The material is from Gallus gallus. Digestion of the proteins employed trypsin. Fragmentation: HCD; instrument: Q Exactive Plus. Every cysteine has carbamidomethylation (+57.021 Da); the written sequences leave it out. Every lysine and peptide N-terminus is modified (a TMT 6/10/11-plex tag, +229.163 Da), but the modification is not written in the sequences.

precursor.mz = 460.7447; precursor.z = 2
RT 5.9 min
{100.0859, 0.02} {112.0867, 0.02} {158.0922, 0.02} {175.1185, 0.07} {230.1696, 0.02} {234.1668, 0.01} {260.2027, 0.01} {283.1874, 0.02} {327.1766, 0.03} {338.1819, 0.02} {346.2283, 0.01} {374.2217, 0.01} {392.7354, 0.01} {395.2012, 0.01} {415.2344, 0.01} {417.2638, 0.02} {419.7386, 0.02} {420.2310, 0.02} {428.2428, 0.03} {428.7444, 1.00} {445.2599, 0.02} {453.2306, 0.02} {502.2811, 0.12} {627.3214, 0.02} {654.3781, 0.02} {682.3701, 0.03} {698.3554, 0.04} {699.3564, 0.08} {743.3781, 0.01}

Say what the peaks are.
112.09: imm(R-NH3); 158.09: y1-NH3; 175.12: y1; 230.17: intact tag; 346.23: a2; 374.22: b2; 417.26: a3; 428.74: p-CH4SO²⁺; 445.26: b3; 502.28: b4; 682.37: b6-CH4SO

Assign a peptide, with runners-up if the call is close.
1. GSAGPM[Oxidation]R (0.98)

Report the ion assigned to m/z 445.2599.
m/z 445.2599 represents b3, namely the first 3 residues (GSA), charge 1+.

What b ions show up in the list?
b2, b3 and b4.